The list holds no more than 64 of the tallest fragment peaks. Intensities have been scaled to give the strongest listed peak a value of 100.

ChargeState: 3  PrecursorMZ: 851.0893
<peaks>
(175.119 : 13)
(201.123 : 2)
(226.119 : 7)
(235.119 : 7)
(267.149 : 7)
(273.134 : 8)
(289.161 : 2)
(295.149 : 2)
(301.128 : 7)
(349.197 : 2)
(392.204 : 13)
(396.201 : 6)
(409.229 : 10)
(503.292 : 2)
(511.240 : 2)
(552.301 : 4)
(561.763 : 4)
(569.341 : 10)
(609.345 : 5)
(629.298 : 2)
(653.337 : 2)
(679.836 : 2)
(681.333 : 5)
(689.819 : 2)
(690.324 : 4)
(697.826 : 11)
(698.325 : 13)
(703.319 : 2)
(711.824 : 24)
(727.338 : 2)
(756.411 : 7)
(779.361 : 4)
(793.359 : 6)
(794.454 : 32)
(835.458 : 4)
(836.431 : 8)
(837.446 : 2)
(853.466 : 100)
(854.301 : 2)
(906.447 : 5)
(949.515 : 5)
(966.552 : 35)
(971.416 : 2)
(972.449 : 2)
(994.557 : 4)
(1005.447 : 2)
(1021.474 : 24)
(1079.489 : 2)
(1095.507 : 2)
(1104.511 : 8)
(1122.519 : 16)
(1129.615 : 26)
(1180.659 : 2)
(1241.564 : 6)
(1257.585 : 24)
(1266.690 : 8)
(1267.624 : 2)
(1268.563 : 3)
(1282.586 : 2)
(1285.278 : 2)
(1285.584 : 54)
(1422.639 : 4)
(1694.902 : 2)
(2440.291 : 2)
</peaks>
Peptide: FFTREPQDTYHYLPFSLPHR (confident)
Modifications: none
Cleavages seen: 12 of 19
Protein: Clusterin (CLU, P10909)
Position in protein: 195-214
Identified fragments:
  853.466 y7
  1285.584 b10
  966.552 y8
  1129.615 y9
  711.824 b11^2+
  1257.585 a10
  1021.474 b8
  1122.519 b9
  175.119 y1
  392.204 y3-NH3
  409.229 y3
  273.134 int. YH-CO
  1104.511 b9-H2O
  301.128 int. YH
  756.411 y6
  267.149 a2
  226.119 int. PQ
  235.119 int. PH
  793.359 b12^2+
  609.345 y5
  681.333 b5
  906.447 b7
  949.515 y8-NH3
  1422.639 b11
  561.763 b9^2+
  835.458 y7-H2O
  1268.563 b10-NH3
  511.240 b8^2+
  201.123 int. SL
  653.337 a5

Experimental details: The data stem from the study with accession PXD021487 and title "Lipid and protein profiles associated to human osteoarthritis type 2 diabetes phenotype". The material is from Homo sapiens. The sample: material: cartilage tissue; clinical group: osteoarthritis; extract: tryptic peptide digest. Proteins were proteolysed with trypsin. Which instrument and fragmentation? Q Exactive and HCD.